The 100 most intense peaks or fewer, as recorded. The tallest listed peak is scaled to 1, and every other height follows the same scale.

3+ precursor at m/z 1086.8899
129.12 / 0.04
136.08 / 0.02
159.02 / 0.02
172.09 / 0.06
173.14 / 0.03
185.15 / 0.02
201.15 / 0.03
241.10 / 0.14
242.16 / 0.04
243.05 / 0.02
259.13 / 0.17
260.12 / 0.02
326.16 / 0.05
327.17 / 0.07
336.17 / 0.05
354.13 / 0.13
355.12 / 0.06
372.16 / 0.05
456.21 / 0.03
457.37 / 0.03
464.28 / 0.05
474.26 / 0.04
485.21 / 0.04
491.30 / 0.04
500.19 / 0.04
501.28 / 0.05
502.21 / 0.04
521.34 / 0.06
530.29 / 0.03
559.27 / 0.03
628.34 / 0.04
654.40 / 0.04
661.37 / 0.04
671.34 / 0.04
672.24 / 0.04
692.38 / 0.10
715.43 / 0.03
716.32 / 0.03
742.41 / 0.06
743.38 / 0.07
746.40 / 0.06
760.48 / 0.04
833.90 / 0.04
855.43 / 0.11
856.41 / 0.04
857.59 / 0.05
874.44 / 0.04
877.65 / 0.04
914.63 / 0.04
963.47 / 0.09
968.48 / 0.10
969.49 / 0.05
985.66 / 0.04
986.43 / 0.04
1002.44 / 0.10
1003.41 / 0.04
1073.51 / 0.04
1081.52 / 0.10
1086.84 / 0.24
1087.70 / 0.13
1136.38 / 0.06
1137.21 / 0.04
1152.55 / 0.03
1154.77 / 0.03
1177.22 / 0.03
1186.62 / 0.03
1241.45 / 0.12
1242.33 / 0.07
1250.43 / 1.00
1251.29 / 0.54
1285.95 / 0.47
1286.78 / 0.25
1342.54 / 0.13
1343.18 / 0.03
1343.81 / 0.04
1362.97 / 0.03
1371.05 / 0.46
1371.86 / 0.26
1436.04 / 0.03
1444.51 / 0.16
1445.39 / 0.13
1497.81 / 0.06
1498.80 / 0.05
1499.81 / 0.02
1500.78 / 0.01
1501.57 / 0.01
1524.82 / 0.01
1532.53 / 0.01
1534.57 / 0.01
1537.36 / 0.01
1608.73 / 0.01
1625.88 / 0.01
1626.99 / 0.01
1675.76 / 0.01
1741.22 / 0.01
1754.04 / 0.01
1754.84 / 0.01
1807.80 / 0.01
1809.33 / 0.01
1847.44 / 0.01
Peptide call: GNSIFGLAPMVSDTDKKPFTAILYGNGPGYK
Reliability: 99%
Close rivals: -
Molecular formula: C149H228N36O44S | Calculated mass: 3257.6431 Da | Share of listed intensity explained: 57% | Bond coverage: 18 of 30 | Precursor neutral mass: 3257.648 Da | Order not fixed by the main ion series: G1-N2, P9-D13, T14-D15, P18-T20, G25-N26, P28-K31
Peak labels: 129.12 -> y1-H2O | 136.08 -> immonium Y | 172.09 -> b2 | 241.10 -> b3-H2O | 259.13 -> b3 | 354.13 -> b4-H2O | 372.16 -> b4 | 464.28 -> y4 | 491.30 -> a5 | 501.28 -> b5-H2O | 521.34 -> y5 | 559.27 -> b6-NH3 | 661.37 -> a7 | 671.34 -> b7-H2O | 692.38 -> y7 | 742.41 -> b8-H2O | 743.38 -> b8-NH3 | 760.48 -> b8 | 855.43 -> y8 | 856.41 -> y8+i | 877.65 -> y16^2 | 963.47 -> y27^3 | 968.48 -> y9 | 969.49 -> y9+i | 985.66 -> y18^2 | 1081.52 -> y10 | 1152.55 -> y11 | 1241.45 -> y23-H2O^2 | 1250.43 -> y23^2 | 1285.95 -> y24^2 | 1342.54 -> y25^2 | 1371.05 -> y26^2 | 1444.51 -> y27^2 | 1497.81 -> y14 | 1498.80 -> y14+i | 1625.88 -> y15 | 1626.99 -> y15+i | 1754.04 -> y16 | 1754.84 -> y16+i

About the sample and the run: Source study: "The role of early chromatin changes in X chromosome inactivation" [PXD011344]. The analysed material came from Mus musculus. Sample conditions: strain: TX1072 female embryonic stem cell line or derived clone; material: embryonic stem cell nuclear extract; extract: anti-FLAG immunoprecipitation, on-bead digest. The peptides result from digestion with trypsin. Fragmentation: HCD; instrument: Orbitrap Fusion. Fragment masses are of low resolution, good to about 0.5 m/z.